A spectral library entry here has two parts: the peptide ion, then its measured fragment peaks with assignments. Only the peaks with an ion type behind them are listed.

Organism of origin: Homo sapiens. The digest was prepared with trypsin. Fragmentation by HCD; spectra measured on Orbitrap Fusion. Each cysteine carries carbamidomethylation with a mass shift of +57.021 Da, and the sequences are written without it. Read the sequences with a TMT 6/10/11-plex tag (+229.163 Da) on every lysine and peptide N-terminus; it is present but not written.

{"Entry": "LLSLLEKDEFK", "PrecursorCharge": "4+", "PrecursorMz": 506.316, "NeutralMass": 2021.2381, "mz_values": [120.080, 215.139, 230.169, 243.131, 315.258, 343.253, 376.275, 428.340, 456.336, 487.303, 515.377, 523.341, 525.358, 543.369, 562.837, 602.329, 618.357, 627.354, 628.460, 634.370, 638.440, 652.380, 656.452, 683.902, 685.939, 715.414, 731.378, 767.415, 769.539], "intensity_values": [253, 65, 679, 56, 98, 260, 506, 51, 365, 139, 104, 609, 394, 1000, 344, 300, 214, 337, 143, 73, 200, 153, 561, 213, 63, 95, 70, 176, 106], "annotation": ["immonium F", "internal LE-CO", "intact tag", "internal LE", "a1", "b1", "y1", "a2", "b2", "internal EK", "a3", "y2", "b3-H2O", "b3", "y5++", "internal EKD", "y6-H2O++", "y6++", "a4", "y3-H2O", "b4-H2O", "y3", "b4", "y7++", "b8++", "internal LEKD", "internal EKDE", "y4", "b5"]}
Confidence: very high